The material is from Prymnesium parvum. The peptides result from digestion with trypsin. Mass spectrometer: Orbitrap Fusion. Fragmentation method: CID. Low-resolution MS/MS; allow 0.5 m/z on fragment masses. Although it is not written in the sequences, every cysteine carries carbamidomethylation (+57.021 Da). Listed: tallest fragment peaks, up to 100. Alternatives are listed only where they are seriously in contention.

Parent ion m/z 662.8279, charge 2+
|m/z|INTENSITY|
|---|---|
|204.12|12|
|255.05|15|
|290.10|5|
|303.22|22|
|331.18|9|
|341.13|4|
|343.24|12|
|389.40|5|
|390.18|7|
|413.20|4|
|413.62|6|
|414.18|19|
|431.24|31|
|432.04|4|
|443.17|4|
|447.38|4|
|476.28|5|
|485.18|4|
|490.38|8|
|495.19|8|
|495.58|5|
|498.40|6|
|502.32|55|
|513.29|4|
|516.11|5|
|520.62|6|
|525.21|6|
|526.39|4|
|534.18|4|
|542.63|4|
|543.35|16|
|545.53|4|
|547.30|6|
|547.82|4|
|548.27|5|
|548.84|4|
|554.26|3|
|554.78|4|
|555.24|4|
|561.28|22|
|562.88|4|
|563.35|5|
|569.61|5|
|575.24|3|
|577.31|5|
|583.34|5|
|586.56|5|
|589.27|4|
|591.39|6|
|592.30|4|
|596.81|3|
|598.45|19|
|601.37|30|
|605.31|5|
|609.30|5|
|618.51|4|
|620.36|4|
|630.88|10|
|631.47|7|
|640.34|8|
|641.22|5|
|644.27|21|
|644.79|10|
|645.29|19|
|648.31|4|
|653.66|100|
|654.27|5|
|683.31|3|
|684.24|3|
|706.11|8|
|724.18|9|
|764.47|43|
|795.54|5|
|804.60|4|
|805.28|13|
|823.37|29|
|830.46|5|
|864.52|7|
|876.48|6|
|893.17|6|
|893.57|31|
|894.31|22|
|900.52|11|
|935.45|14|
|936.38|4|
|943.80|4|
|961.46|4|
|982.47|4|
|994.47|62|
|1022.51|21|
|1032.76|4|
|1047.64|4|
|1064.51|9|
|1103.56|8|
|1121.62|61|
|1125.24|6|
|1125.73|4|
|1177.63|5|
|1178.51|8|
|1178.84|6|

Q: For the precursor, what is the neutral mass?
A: 1323.641 Da; that is (m/z − 1.00728) times 2.

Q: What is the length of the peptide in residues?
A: Its length is 13 residues.

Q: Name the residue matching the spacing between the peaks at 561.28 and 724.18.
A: A residue mass of 163.06, that of tyrosine (Y), matches the observed gap of 162.90.

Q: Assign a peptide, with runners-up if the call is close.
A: AGAMTEYVAQVGK
Est. probability: 99%

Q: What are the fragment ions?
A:
m/z 204.12: y2 +GK
m/z 303.22: y3 +V
m/z 431.24: y4 +Q
m/z 502.32: y5 +A
m/z 601.37: y6 +V
m/z 764.47: y7 +Y
m/z 893.57: y8 +E
m/z 994.47: y9 +T
m/z 331.18: b4
m/z 561.28: b6 +TE
m/z 724.18: b7 +Y
m/z 823.37: b8 +V
m/z 894.31: b9 +A
m/z 1022.51: b10 +Q
m/z 1121.62: b11 +V
m/z 1178.51: b12 +G
m/z 414.18: b5-H2O
m/z 805.28: b8-H2O
m/z 1103.56: b11-H2O
m/z 653.66: precursor-H2O++
m/z 432.04: y4 iso1

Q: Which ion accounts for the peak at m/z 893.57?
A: The ion y8 accounts for m/z 893.57: the last 8 residues (EYVAQVGK), charge 1+.

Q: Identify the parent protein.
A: ABC transporter domain-containing protein (AB1Y20_013293, A0AB34IN09), residues 873 to 885.